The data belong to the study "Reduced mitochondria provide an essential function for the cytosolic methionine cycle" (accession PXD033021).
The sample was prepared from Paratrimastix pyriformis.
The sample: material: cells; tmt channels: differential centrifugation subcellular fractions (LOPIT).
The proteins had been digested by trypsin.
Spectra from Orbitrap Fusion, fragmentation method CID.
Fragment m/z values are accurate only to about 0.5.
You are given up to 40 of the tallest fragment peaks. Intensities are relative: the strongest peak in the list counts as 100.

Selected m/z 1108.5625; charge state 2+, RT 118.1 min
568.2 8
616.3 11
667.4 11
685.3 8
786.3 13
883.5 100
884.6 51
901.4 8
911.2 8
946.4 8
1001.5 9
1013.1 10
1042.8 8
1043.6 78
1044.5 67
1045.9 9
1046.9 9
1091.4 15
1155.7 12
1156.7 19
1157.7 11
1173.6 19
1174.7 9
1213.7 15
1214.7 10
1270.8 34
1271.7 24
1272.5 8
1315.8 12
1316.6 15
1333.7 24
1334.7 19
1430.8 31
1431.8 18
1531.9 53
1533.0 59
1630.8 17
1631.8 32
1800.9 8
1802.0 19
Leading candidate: NTTVGIVTC[+57.0215]GGIC[+57.0215]PGLNDVIR
Match probability: 0.99
Runners-up: n/a
Monoisotopic mass: 2215.1089 Da
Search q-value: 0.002
Source protein: Pyrophosphate:fructose 6-phosphate phosphotransferase (PAPYR_7759, A0ABQ8UHM6)
Measured neutral mass: 2215.110 Da
Peaks accounted for: 883.5 is y8, 1043.6 is y9, 1533.0 is y14 13C, 1531.9 is y14, 884.6 is y8 13C, 1270.8 is y12, 1430.8 is y13, 1333.7 is b13, 1271.7 is y12 13C, 1156.7 is y10, 1334.7 is b13 13C, 1802.0 is a18, 1173.6 is b12, 1431.8 is y13 13C, 1630.8 is y15, 1213.7 is y11, 1316.6 is b13-NH3, 786.3 is y7 or b8, 1155.7 is b12-H2O, 1315.8 is b13-H2O, 1157.7 is y10 13C, 667.4 is b7-H2O, 616.3 is y5, 1214.7 is y11 13C, 1174.7 is b12 13C, 685.3 is b7, 946.4 is b9, 1042.8 is y20-H2O^2, 1800.9 is y17